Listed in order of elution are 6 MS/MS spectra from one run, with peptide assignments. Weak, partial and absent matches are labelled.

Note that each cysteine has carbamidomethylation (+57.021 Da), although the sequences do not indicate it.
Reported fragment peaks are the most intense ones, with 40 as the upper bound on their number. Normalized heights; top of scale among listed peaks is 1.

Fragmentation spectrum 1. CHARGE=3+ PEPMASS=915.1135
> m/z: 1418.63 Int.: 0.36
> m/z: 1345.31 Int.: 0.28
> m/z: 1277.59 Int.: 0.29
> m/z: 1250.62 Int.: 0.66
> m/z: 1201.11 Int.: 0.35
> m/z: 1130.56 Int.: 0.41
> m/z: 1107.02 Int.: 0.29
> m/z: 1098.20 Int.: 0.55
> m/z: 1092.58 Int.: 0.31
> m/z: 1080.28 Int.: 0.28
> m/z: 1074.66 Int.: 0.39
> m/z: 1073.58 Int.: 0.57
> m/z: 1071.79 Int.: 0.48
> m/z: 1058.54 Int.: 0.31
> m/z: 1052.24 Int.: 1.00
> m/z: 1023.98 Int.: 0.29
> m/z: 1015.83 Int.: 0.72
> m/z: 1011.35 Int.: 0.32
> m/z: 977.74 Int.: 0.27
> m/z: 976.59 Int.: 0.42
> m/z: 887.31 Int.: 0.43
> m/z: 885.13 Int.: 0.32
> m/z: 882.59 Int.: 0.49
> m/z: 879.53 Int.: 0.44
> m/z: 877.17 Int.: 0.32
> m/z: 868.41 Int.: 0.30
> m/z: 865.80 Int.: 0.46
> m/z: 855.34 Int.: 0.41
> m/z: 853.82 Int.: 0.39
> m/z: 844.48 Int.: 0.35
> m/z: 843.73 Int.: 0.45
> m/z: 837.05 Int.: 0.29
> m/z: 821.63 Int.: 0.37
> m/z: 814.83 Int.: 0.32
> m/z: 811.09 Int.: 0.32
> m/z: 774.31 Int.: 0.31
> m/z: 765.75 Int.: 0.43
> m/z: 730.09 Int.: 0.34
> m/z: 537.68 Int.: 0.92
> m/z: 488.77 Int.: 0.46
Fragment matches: 879.53 is y9 | 976.59 is y10 | 1073.58 is y11 | 1130.56 is y12 | 730.09 is y16²⁺ | 855.34 is y18²⁺ | 1015.83 is y21²⁺ | 1080.28 is y22²⁺ | 1201.11 is y24²⁺ | 1250.62 is b25²⁺ | 977.74 is y10+i | 1074.66 is y11+i
Proposed peptides: {"VDKKNEGTYYSPSGSGPPPSGSHVAPK": "high"}
Chemical formula: C120H183N33O41; Protein: ferroxidase (CP, A0A3Q1NJB1)

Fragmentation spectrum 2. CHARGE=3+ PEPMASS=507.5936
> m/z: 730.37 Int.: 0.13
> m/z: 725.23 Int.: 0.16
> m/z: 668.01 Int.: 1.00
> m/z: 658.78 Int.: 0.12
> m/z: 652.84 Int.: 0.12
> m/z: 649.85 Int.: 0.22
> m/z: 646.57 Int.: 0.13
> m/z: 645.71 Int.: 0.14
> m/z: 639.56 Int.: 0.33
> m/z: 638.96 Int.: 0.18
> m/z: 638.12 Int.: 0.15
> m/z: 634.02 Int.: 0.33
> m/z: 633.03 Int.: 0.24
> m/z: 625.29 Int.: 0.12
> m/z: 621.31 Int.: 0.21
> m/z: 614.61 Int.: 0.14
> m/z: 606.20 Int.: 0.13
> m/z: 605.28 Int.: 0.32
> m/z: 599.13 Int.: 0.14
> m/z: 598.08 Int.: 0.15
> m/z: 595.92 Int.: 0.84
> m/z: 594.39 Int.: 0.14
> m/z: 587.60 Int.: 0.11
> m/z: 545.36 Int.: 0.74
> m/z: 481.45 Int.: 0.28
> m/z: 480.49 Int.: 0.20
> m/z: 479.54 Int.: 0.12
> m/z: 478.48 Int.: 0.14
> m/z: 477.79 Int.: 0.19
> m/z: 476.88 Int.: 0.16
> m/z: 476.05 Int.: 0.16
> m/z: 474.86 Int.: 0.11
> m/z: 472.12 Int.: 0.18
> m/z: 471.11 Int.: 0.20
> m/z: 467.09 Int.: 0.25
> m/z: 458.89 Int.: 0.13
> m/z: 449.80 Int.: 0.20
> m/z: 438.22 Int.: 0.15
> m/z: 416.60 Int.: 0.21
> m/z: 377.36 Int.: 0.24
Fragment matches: 377.36 is y3 | 605.28 is y5 | 438.22 is y7²⁺ | 595.92 is y10²⁺ | 639.56 is y11²⁺ | 668.01 is y12²⁺ | 458.89 is b9²⁺ | 545.36 is b6 or y9²⁺ | 606.20 is y5+i
Proposed peptides: {"ADGSTITRNVETTR": "very high"}
Chemical formula: C60H105N21O25

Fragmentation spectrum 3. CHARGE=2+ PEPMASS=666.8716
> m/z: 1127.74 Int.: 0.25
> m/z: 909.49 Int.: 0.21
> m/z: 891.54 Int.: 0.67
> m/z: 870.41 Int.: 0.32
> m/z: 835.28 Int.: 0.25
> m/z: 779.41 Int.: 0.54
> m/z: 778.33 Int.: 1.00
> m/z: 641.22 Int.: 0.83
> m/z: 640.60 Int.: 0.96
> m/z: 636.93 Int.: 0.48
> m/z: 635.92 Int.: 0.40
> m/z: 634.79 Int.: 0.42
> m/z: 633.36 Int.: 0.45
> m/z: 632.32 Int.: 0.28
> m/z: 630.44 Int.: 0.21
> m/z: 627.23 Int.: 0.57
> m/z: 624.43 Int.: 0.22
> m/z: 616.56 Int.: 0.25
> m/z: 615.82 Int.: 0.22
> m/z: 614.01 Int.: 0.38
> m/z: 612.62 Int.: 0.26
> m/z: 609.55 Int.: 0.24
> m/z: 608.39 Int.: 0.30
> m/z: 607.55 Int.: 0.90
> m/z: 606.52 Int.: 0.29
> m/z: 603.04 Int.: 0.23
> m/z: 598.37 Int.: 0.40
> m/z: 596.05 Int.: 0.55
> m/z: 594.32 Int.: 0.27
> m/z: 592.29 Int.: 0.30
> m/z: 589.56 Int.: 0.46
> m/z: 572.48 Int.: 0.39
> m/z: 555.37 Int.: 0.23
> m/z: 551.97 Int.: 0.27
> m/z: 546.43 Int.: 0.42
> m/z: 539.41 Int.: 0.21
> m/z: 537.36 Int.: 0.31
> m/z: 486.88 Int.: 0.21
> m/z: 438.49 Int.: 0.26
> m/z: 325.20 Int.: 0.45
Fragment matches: 592.29 is y5 | 778.33 is y7 | 891.54 is y8 | 546.43 is y10²⁺ | 596.05 is y11²⁺ | 555.37 is b6 | 870.41 is b9 | 607.55 is b12²⁺ | 594.32 is b7-H2O | 779.41 is y7+i
Proposed peptides: {"AAVSLLGEEKKST": "very high"}
Chemical formula: C57H101N15O21; Protein: Receptor expression-enhancing protein 5 (REEP5, Q29RM3)

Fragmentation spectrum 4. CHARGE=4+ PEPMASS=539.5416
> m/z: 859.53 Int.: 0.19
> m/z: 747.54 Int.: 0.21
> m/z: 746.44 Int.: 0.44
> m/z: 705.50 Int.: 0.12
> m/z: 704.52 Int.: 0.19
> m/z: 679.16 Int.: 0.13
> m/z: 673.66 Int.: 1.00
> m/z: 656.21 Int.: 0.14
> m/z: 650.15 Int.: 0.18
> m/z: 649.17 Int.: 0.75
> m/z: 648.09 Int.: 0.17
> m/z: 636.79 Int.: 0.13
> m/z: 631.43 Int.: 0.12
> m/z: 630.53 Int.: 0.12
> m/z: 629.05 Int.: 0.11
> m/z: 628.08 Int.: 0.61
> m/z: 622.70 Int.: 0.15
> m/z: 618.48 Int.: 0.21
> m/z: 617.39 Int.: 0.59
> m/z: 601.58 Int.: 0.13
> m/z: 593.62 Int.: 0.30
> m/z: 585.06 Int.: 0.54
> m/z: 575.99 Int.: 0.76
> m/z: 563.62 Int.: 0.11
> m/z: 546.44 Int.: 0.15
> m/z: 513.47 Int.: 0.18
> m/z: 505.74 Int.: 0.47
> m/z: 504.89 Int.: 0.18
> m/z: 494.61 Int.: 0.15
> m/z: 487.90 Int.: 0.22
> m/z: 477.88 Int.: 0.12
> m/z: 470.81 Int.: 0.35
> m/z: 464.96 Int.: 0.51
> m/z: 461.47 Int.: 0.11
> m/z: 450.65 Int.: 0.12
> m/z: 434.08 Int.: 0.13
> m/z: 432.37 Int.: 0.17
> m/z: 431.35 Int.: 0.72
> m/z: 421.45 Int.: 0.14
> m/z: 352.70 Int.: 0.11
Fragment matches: 546.44 is y5 | 617.39 is y6 | 746.44 is y7 | 859.53 is y8 | 494.61 is y9²⁺ | 601.58 is y11²⁺ | 628.08 is y17³⁺ | 673.66 is y18³⁺ | 421.45 is b7²⁺ | 477.88 is b8²⁺ | 585.06 is b10²⁺ | 649.17 is b11²⁺ | 470.81 is b12³⁺ | 431.35 is y4 or b3 | 618.48 is y6+i | 747.54 is y7+i
Proposed peptides: {"HHRPGQQITLKIEADQGAR": "very high"}
Chemical formula: C91H151N33O28; Protein: Complement C3 (C3, Q2UVX4)

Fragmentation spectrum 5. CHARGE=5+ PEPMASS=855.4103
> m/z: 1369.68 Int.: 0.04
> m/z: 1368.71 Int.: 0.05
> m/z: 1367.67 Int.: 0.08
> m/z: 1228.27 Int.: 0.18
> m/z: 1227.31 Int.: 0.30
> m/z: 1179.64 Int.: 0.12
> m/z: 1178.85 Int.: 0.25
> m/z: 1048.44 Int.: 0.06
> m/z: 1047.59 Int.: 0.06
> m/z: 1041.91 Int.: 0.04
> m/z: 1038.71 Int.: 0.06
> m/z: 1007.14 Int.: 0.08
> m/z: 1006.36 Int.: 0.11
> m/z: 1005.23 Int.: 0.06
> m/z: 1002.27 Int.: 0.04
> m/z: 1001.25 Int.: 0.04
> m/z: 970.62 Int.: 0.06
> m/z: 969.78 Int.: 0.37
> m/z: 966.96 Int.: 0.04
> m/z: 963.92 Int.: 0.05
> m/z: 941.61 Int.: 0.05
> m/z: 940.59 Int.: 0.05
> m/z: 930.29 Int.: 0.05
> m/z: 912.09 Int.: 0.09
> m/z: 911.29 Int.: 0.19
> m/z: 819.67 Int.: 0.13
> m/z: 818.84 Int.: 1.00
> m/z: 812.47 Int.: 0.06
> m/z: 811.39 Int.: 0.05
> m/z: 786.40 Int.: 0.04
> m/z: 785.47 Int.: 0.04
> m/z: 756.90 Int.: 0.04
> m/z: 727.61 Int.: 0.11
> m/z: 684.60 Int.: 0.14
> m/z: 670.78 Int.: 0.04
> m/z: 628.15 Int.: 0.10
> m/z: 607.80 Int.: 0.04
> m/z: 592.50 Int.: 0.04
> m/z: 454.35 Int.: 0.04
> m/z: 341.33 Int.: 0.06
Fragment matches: 812.47 is y7 | 592.50 is y11²⁺ | 628.15 is y12²⁺ | 1005.23 is y19²⁺ | 684.60 is y6 or y13²⁺
Proposed peptides: {"QHMM[Oxidation]DCDLSAQQDTGTMQAVIGQDPMIAGQVSKPLLSVR": "very low", "QHMMDCDLSAQQDTGTM[Oxidation]QAVIGQDPMIAGQVSKPLLSVR": "very low", "QHM[Oxidation]MDCDLSAQQDTGTMQAVIGQDPMIAGQVSKPLLSVR": "very low"}
Positional isomers that this scan does not fully resolve.

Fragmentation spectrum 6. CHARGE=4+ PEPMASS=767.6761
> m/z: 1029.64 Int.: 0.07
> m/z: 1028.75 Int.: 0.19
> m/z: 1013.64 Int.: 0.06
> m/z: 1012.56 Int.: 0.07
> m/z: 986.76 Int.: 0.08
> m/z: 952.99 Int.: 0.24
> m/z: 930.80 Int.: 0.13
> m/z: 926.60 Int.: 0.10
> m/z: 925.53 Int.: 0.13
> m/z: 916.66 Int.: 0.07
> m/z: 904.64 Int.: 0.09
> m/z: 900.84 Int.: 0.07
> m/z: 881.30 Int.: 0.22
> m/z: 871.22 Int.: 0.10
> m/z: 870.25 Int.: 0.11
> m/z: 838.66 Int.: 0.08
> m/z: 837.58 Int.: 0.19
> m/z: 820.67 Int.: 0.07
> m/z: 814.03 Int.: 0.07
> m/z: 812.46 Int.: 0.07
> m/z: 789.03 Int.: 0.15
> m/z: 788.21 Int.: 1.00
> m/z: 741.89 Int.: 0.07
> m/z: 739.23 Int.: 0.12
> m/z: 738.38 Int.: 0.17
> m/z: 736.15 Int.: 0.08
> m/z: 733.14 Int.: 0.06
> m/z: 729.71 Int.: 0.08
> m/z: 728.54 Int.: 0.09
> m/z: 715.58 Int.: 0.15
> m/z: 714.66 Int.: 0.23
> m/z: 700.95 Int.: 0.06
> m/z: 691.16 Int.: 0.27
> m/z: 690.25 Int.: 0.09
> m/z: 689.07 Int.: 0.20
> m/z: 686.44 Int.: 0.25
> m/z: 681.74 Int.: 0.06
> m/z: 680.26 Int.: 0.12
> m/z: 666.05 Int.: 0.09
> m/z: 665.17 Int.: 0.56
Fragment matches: 665.17 is y13²⁺ | 788.21 is y15²⁺ | 837.58 is y16²⁺ | 881.30 is y17²⁺ | 930.80 is y18²⁺ | 1028.75 is y20²⁺ | 812.46 is b8 | 925.53 is b9 | 1012.56 is b10 | 926.60 is b9+i | 1013.64 is b10+i
Proposed peptides: {"VIATKAEVLSPVVSVFVPPRNSLSGDGNSK": "high"}
Chemical formula: C136H227N37O43; Protein: Ig mu chain C region (G5E513)

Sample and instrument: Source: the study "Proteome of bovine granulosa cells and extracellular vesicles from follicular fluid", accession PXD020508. Taxon: Bos taurus. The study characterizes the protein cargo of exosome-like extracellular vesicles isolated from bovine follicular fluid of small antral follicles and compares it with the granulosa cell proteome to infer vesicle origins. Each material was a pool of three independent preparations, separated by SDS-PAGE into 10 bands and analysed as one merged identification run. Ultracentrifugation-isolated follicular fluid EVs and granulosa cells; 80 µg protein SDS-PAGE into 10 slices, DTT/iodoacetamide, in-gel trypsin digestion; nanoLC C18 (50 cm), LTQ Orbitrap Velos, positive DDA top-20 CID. Conditions of this sample: material: follicular fluid extracellular vesicles; setting: small antral follicles 3-6 mm; extract: SDS-PAGE 10 bands, in-gel trypsin digest. Proteolysis was carried out with trypsin. Instrument used: LTQ Orbitrap Velos. Fragment masses are of low resolution, good to about 0.5 m/z.